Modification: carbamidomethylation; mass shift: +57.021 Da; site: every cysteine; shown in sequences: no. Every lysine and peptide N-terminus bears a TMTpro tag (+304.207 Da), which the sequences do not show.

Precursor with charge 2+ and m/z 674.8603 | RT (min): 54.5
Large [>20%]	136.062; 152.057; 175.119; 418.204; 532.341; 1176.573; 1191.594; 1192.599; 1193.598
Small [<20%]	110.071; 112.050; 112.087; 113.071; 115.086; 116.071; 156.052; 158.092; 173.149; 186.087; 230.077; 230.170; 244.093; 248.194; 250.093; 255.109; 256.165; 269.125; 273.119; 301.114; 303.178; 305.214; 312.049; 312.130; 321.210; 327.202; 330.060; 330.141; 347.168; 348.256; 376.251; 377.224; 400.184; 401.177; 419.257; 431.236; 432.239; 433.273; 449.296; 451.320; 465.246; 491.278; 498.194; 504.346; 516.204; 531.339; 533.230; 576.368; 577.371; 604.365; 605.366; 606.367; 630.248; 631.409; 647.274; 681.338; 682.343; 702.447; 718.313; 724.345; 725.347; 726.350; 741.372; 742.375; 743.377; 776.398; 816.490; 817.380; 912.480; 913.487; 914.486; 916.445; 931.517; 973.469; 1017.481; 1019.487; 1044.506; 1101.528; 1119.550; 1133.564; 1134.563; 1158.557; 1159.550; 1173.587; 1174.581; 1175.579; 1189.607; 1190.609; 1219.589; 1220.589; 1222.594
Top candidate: AGVVANDAGDR (very high, 99%)
Modified residues: only the fixed ones | Molecular formula: C49[13C]7H94N16[15N]2O20 | Precursor mass error: -0.5 ppm | From protein: Heat shock 70 kDa protein 14 (HSPA14, Q0VDF9) | Position in protein: 23-33 | Measured neutral mass: 1347.706 Da | Order taken from the database: G9-D10
Peaks accounted for: 175.119 [y1], 347.168 [y3], 418.204 [y4], 533.230 [y5], 647.274 [y6], 718.313 [y7], 817.380 [y8], 916.445 [y9], 973.469 [y10], 376.251 [b1], 433.273 [b2], 532.341 [b3], 631.409 [b4], 702.447 [b5], 816.490 [b6], 931.517 [b7], 158.092 [y1-NH3], 273.119 [y2-NH3], 330.141 [y3-NH3], 401.177 [y4-NH3], 516.204 [y5-NH3], 630.248 [y6-NH3], 400.184 [y8-H2O²⁺], 914.486 [b7-NH3], 348.256 [a1], 504.346 [a3], 244.093 [internal DAG], 256.165 [internal GVV], 301.114 [internal AND], 327.202 [internal GVVA], 112.087 [R-NH3 immonium], 305.214 [intact tag]

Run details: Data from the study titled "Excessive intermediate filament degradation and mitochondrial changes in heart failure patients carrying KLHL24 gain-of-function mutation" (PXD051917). Material from Homo sapiens was analysed. The protein sample was treated with trypsin for digestion. Note that the data were acquired on Orbitrap Exploris 480 with HCD fragmentation.